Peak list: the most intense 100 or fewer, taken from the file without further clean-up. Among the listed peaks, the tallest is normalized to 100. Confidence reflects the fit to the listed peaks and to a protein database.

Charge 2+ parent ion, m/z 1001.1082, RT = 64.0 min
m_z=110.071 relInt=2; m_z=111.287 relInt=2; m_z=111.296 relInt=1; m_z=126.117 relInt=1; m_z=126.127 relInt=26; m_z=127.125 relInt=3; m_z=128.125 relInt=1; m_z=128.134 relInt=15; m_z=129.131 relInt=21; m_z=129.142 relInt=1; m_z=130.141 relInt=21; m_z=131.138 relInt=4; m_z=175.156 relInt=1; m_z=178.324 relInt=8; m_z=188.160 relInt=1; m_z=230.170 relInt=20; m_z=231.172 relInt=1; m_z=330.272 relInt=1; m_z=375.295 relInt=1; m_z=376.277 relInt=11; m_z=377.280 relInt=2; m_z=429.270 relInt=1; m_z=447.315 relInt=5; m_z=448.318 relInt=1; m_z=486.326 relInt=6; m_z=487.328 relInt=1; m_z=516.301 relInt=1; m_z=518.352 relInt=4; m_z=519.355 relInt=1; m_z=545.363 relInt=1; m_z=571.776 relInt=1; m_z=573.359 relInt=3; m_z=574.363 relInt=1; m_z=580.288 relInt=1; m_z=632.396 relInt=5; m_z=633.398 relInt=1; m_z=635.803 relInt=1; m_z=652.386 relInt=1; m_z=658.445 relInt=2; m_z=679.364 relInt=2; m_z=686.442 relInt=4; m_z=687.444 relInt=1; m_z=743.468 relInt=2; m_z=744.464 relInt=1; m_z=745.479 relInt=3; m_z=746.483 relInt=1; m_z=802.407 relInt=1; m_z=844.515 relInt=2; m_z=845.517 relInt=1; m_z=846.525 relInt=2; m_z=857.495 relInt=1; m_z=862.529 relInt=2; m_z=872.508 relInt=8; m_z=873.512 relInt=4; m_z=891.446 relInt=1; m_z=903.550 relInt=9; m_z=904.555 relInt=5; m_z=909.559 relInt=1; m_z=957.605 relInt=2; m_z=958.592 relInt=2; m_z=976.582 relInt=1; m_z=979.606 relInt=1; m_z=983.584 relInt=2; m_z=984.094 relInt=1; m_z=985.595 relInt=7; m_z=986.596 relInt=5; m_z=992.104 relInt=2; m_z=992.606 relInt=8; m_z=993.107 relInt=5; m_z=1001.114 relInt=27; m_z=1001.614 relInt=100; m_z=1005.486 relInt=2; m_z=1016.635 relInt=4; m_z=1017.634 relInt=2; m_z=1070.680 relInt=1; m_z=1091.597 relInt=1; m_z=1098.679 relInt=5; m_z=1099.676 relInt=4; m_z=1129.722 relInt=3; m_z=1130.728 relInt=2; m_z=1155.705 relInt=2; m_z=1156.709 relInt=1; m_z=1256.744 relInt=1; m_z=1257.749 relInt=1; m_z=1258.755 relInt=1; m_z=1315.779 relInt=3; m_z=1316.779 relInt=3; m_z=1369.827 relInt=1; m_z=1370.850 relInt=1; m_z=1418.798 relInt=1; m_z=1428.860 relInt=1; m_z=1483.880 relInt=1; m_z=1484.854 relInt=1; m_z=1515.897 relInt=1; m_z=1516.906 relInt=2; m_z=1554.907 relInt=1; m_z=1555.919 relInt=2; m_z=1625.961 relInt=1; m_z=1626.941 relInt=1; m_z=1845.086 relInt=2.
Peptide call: K(+229.16)QSLGELIGTLNAAK(+229.16) (prob. 0.99)
PTMs: a TMT 6/10/11-plex tag on K1 and a TMT 6/10/11-plex tag on K15
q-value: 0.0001
Protein match: Triosephosphate isomerase (TPI1, P60174)
Precursor neutral mass: 2000.202 Da
Order not shown by the fragments: K1-Q2
What each peak is: 376.277 y1, 447.315 y2, 518.352 y3, 632.396 y4, 745.479 y5, 846.525 y6, 903.550 y7, 1016.635 y8, 1129.722 y9, 1315.779 y11, 1428.860 y12, 1515.897 y13, 486.326 b2, 573.359 b3, 686.442 b4, 743.468 b5, 872.508 b6, 985.595 b7, 1098.679 b8, 1155.705 b9, 1256.744 b10, 1369.827 b11, 1483.880 b12, 1554.907 b13, 1625.961 b14, 1626.941 y14-NH3, 330.272 a1, 545.363 a3, 658.445 a4, 844.515 a6, 1070.680 a8, 992.104 parent-H2O++, 992.606 parent-NH3++, 1001.114 parent++, 230.170 intact tag, 126.117 reporter, 126.127 reporter, 127.125 reporter, 128.125 reporter, 128.134 reporter, 129.131 reporter, 129.142 reporter, 130.141 reporter, 131.138 reporter, 231.172 intact tag iso1, 377.280 y1 iso1, 448.318 y2 iso1, 487.328 b2 iso1, 519.355 y3 iso1, 574.363 b3 iso1, 633.398 y4 iso1, 687.444 b4 iso1, 746.483 y5 iso1, 845.517 a6 iso1, 873.512 b6 iso1, 904.555 y7 iso1, 986.596 b7 iso1, 993.107 parent-NH3++ iso1, 1017.634 y8 iso1, 1099.676 b8 iso1, 1130.728 y9 iso1, 1156.709 b9 iso1, 1257.749 b10 iso1, 1258.755 b10 iso2, 1316.779 y11 iso1, 1516.906 y13 iso1

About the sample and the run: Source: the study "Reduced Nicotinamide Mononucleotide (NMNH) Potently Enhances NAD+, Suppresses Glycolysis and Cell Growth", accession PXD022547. The sample was taken from Homo sapiens. The sample: material: cultured cells. Proteins were digested with trypsin. Acquisition: HCD on Orbitrap Fusion Lumos.